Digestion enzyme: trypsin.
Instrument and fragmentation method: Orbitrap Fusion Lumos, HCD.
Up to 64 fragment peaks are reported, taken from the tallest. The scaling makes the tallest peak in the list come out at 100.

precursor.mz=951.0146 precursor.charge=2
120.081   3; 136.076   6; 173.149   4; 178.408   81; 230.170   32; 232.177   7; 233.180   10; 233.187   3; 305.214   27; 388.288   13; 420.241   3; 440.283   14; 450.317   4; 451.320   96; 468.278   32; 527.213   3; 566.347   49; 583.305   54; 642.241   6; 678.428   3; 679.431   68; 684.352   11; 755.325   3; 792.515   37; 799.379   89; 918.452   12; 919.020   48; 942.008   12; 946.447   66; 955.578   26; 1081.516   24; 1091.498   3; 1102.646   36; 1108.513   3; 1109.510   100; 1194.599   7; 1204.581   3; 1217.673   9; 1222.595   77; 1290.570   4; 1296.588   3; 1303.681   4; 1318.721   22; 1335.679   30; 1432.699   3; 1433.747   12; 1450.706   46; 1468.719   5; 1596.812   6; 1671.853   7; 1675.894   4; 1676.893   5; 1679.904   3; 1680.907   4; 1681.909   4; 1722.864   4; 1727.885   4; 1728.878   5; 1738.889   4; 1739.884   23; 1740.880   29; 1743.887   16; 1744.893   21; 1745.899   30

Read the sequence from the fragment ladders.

Precursor: m/z 951.0146; charge: 2+; neutral mass: 1900.015 Da.

The y series goes from the C-terminus, and its starting value is water plus a proton (19.018):
y1 451.320: +432.302 = K(+304.21)
y2 566.347: +115.027 = D
y3 679.431: +113.084 = L/I
y4 792.515: +113.084 = L/I
y5 955.578: +163.063 = Y
y6 1102.646: +147.068 = F
y7 1217.673: +115.027 = D
y8 1318.721: +101.048 = T
y9 1433.747: +115.026 = D
What is left from the last y ion to MH+: 467.27 = Y with the terminal +304.21

b ladder, read from the N-terminal end, beginning with a proton (1.007):
b1 468.278: +467.271 = Y with the terminal +304.21
b2 583.305: +115.027 = D
b3 684.352: +101.047 = T
b4 799.379: +115.027 = D
b5 946.447: +147.068 = F
b6 1109.510: +163.063 = Y
b7 1222.595: +113.085 = L/I
b8 1335.679: +113.084 = L/I
b9 1450.706: +115.027 = D
MH+ - H2O - last b ion: 432.31 = K(+304.21)

The match is [TMTpro]-YDTDFYILDK[TMTpro] (calculated mass 1900.012 Da). The steps do not tell L from I, so the letters chosen there are not shown by the ladders.

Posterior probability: 99%
Ion assignments: 1109.51 is b6 | 451.32 is y1 | 799.38 is b4 | 1222.60 is b7 | 679.43 is y3 | 946.45 is b5 | 583.31 is b2 | 566.35 is y2 | 1450.71 is b9 | 792.52 is y4 | 1102.65 is y6 | 468.28 is b1 | 1335.68 is b8 | 305.21 is cleaved tag | 955.58 is y5 | 1081.52 is a6 | 1318.72 is y8 | 440.28 is a1 | 918.45 is a5 | 1433.75 is y9 | 942.01 is precursor-H2O 2+ | 684.35 is b3 | 1217.67 is y7 | 1194.60 is a7 | 136.08 is Imm-Y | 1091.50 is b6-H2O | 1432.70 is b9-H2O | 527.21 is internal-TDFY | 1204.58 is b7-H2O | 120.08 is Imm-F